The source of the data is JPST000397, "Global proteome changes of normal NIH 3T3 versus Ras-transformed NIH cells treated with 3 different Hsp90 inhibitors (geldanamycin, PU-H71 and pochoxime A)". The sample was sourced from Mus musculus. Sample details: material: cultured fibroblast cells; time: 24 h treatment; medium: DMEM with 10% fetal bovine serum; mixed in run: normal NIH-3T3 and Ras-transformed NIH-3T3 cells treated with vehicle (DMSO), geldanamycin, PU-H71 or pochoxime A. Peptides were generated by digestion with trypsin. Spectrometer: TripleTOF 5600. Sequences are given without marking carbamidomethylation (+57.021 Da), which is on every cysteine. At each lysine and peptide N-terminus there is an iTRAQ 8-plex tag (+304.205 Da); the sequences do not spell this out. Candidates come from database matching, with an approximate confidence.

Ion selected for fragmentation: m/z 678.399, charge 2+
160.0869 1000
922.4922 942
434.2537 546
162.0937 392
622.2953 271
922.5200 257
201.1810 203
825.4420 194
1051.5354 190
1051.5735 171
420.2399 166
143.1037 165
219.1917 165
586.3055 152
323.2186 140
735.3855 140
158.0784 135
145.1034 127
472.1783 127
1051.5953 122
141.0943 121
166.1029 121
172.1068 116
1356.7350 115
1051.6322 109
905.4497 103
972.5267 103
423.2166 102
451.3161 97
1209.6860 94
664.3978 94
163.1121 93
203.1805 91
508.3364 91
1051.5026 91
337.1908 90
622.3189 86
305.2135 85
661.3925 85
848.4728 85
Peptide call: DSDILGK (high)
Mods: only the fixed ones
Formula: C45[13C]14H102N14[15N]2O19
Calculated mass: 1354.7918 Da
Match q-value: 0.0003
Precursor neutral mass: 1354.783 Da
Residues the ladder does not order: S2-D3
Labelled peaks:
cleaved tag	305.2135
b1	420.2399
y1	451.3161
y2	508.3364
b3	622.2953
b4	735.3855
b5	848.4728